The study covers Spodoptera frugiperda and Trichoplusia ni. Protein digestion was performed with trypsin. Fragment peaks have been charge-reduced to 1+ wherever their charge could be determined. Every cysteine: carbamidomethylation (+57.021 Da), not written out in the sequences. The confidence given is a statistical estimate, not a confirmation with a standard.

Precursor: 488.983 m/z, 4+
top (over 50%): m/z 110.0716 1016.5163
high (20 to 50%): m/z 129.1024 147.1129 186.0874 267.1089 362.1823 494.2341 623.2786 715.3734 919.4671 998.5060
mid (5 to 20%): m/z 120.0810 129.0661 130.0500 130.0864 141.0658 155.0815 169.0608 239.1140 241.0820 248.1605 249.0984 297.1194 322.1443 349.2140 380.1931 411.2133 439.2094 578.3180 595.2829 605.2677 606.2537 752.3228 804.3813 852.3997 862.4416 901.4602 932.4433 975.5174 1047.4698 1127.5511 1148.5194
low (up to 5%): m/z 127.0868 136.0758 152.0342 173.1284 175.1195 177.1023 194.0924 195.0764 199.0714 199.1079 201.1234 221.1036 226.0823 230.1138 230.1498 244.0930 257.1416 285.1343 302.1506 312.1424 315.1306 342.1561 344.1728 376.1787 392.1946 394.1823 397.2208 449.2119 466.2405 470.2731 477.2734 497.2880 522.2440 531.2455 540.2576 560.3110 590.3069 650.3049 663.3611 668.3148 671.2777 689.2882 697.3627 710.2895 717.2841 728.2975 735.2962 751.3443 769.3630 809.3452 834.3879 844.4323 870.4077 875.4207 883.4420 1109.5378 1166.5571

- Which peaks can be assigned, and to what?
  [(110.0716, "H immonium"), (120.0810, "F immonium"), (127.0868, "int PG-28"), (129.1024, "y1-18"), (130.0864, "y1-17"), (147.1129, "y1"), (155.0815, "int PG"), (186.0874, "int GQ"), (226.0823, "int NE-18"), (230.1138, "int TQ"), (230.1498, "y2-18"), (239.1140, "a2"), (244.0930, "int NE"), (248.1605, "y2"), (249.0984, "b2-18"), (257.1416, "int FH-28"), (267.1089, "b2"), (285.1343, "int FH"), (297.1194, "int EGQ-18"), (302.1506, "int PGF"), (312.1424, "b5^2"), (315.1306, "int EGQ"), (342.1561, "int GFH"), (362.1823, "b3-18"), (380.1931, "b3"), (439.2094, "int PGFH"), (466.2405, "a4"), (494.2341, "b4"), (540.2576, "int PGFHT"), (578.3180, "y5"), (595.2829, "a5"), (605.2677, "b5-18"), (606.2537, "b5-17"), (623.2786, "b5"), (668.3148, "int PGFHTQ"), (697.3627, "y6-18"), (715.3734, "y6"), (735.2962, "b6-17"), (752.3228, "b6"), (809.3452, "b7"), (844.4323, "y7-18"), (862.4416, "y7"), (901.4602, "y8-18"), (919.4671, "y8"), (998.5060, "y9-18"), (1016.5163, "y9"), (1127.5511, "y10-17")]

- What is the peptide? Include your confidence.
  HELNEEGQPGFHTQTTK
P(correct): 0.99

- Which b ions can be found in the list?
  b2, b3, b4, b5, b6 and b7.

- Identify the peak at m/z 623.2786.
  The m/z 623.2786 peak is b5, meaning the first 5 residues (HELNE), charge 1+.

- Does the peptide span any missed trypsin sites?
  No.

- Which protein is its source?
  Caprin homolog (LOC118282058, A0A9R0F486, Spodoptera frugiperda), residues 166 to 182; number of other genes with the same peptide: 1.